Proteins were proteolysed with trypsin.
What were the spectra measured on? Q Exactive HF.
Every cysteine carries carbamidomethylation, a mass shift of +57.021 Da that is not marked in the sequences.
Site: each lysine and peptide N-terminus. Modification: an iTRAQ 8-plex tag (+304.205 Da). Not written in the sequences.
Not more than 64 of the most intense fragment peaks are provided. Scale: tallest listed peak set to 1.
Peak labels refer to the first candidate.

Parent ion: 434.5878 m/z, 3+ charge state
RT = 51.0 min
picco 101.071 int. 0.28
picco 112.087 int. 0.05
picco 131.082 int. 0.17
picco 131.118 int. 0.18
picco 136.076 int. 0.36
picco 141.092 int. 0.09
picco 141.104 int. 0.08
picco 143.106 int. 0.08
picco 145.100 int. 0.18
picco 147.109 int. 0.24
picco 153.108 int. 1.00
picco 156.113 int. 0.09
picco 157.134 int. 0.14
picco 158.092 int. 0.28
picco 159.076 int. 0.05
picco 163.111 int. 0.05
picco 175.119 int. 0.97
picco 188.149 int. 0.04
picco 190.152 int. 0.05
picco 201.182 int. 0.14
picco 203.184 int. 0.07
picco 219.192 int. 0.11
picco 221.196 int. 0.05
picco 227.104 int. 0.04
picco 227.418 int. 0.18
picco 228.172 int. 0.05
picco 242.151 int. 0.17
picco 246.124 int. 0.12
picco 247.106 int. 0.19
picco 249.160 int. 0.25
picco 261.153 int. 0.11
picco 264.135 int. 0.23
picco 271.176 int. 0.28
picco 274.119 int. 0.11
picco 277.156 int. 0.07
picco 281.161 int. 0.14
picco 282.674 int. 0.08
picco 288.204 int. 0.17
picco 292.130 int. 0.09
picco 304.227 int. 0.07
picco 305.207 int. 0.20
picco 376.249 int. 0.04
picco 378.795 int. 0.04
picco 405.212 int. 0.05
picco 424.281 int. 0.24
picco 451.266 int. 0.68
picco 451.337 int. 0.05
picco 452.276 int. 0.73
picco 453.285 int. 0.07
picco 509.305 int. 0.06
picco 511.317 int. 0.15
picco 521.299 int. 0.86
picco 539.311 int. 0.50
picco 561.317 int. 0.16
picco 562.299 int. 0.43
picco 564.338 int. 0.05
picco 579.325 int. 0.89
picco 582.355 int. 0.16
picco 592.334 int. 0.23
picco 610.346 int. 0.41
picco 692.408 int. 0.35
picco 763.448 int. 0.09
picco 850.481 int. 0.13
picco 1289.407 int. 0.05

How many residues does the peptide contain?
The peptide has 8 residues.

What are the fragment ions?
175.12 → y_1 +R
288.20 → y_2 +L
451.27 → y_3 +Y
579.33 → y_4 +Q
692.41 → y_5 +L
763.45 → y_6 +A
850.48 → y_7 +S
452.28 → b_1 +F
539.31 → b_2 +S
610.35 → b_3 +A
158.09 → y_1-NH3
271.18 → y_2-NH3
561.32 → y_4-H2O
562.30 → y_4-NH3
521.30 → b_2-H2O
592.33 → b_3-H2O
424.28 → a_1
511.32 → a_2
582.36 → a_3
131.08 → SA-CO internal
159.08 → SA internal
242.15 → LQ internal
249.16 → YL-CO internal
264.14 → QY-CO internal
277.16 → YL internal
292.13 → QY internal
405.21 → LQY internal
101.07 → immonium Q
112.09 → immonium R-NH3
136.08 → immonium Y

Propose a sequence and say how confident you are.
FSALQYLR 99%